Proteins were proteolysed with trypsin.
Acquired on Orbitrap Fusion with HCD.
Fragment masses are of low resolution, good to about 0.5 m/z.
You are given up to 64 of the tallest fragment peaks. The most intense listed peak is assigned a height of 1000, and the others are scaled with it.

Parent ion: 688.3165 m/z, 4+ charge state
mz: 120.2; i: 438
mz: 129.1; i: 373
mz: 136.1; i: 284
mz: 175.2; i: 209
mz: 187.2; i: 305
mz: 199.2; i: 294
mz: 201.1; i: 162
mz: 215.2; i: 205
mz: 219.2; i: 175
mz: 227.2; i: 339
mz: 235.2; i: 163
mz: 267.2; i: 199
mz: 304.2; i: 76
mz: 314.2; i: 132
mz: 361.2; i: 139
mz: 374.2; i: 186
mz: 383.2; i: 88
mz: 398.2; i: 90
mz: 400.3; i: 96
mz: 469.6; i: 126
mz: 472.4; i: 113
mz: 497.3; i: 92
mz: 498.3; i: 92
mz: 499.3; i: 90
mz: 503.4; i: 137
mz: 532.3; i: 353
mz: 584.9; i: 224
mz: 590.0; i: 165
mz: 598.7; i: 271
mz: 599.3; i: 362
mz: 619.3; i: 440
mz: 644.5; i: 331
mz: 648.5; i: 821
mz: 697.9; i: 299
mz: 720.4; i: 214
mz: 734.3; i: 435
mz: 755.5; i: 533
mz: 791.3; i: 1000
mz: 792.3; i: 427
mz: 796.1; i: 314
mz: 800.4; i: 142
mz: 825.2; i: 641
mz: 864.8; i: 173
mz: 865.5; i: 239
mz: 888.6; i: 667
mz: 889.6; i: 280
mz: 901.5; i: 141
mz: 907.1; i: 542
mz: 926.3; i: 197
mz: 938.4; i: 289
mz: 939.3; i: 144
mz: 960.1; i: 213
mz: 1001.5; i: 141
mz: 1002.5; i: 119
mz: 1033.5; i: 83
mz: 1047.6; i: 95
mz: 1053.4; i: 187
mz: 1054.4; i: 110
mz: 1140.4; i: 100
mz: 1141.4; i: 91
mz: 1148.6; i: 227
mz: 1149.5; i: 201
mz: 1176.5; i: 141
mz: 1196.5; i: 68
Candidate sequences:
1) RADKEGAASFYVVDTSDFGN(+0.98)SGNWR (firm, 98%)
PTMs: deamidation on N20
Elemental formula: C119H172N34O42
Calculated mass: 2749.2368 Da
Order not shown by the fragments: A2-G6, S9-F10, G22-N23
Peak identities:
- 791.3: y7
- 648.5: b12(2+)
- 907.1: b17(2+)
- 755.5: b14(2+)
- 619.3: y5
- 120.2: imm F
- 734.3: y6
- 792.3: y7 isotope
- 129.1: a1
- 532.3: y4
- 697.9: b13(2+)
- 938.4: y8
- 136.1: imm Y
- 598.7: b11(2+)
- 865.5: y24(3+)
- 175.2: y1
- 1053.4: y9
- 939.3: y8 isotope
- 361.2: y2
- 1054.4: y9 isotope
- 1140.4: y10
- 400.3: b8(2+)
- 1047.6: y19(2+)
- 1141.4: y10 isotope
- 1033.5: b10
- 1196.5: b11